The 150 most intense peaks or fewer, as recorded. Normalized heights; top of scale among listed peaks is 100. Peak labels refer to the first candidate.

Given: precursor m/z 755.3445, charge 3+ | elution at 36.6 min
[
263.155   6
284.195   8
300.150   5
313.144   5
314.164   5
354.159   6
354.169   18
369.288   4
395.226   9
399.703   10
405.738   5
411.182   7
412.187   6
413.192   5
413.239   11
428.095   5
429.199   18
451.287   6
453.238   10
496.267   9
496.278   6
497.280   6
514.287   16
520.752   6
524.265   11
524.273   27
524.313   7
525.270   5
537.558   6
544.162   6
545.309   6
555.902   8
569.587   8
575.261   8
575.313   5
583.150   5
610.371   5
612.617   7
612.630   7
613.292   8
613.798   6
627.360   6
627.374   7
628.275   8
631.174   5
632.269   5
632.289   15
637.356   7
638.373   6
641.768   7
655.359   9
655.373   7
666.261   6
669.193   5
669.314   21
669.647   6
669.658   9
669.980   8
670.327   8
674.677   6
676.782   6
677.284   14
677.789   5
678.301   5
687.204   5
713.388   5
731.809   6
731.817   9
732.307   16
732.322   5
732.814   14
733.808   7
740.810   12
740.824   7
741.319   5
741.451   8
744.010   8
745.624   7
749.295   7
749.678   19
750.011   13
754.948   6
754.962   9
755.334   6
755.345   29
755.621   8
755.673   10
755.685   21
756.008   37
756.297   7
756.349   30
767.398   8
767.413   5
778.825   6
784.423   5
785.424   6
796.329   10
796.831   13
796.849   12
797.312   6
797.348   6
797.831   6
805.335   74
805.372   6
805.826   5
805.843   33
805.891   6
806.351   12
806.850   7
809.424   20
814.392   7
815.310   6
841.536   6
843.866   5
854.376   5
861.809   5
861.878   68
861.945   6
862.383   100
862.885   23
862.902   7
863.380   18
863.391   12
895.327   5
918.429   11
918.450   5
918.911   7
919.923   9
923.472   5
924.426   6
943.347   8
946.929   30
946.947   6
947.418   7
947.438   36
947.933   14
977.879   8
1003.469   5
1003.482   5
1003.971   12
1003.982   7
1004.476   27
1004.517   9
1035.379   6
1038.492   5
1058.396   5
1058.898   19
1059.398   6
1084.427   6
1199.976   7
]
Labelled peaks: 575.313 [y5]; 809.424 [y7]; 923.472 [y8]; 1038.492 [y9]; 676.782 [y11++]; 740.810 [y12++]; 805.335 [y13++]; 861.878 [y14++]; 918.429 [y15++]; 946.929 [y16++]; 1003.469 [y17++]; 669.314 [y17+++]; 429.199 [b4]; 655.359 [b6]; 784.423 [b7]; 453.238 [y8-H2O++]; 632.269 [y10-H2O++]; 731.809 [y12-H2O++]; 732.307 [y12-NH3++]; 796.329 [y13-H2O++]; 796.831 [y13-NH3++]; 354.169 [b3-H2O]; 411.182 [b4-H2O]; 524.273 [b5-H2O]; 637.356 [b6-H2O]; 627.374 [a6]; 749.678 [prec-NH3+++]; 755.345 [prec+++]; 284.195 [int. LGL]; 413.239 [int. ELGL]; 669.647 [y17+++ isotope]; 669.980 [y17+++ 2nd isotope]; 732.814 [y12-NH3++ isotope]; 750.011 [prec-NH3+++ isotope]; 755.673 [prec+++ isotope]; 755.685 [prec+++ isotope]; 805.843 [y13++ isotope]; 806.351 [y13++ 2nd isotope]; 806.850 [y13++ 3rd isotope]; 862.383 [y14++ isotope]; 862.885 [y14++ 2nd isotope]; 863.380 [y14++ 3rd isotope]; 863.391 [y14++ 3rd isotope]; 947.438 [y16++ isotope]; 947.933 [y16++ 2nd isotope]
Plausible peptides:
* EELGLIEQAY[Phospho]DNPHEALSR (99%)
Modifications: phosphorylation on Y10
Precursor error: -1.8 ppm
Intensity explained: 51%
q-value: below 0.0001
Protein match: Pre-mRNA-processing-splicing factor 8 (PRPF8, Q6P2Q9)
Position in protein: 862-880
Taxon: Homo sapiens
Residues the ladder does not order: A9-Y10, P13-H14, E15-R19

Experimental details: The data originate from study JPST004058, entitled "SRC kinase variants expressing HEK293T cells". Sample from Homo sapiens. Conditions of this sample: strain: HEK293T; material: cell lysate; extract: TiO2 phosphopeptide enrichment. Digestion of the proteins employed trypsin.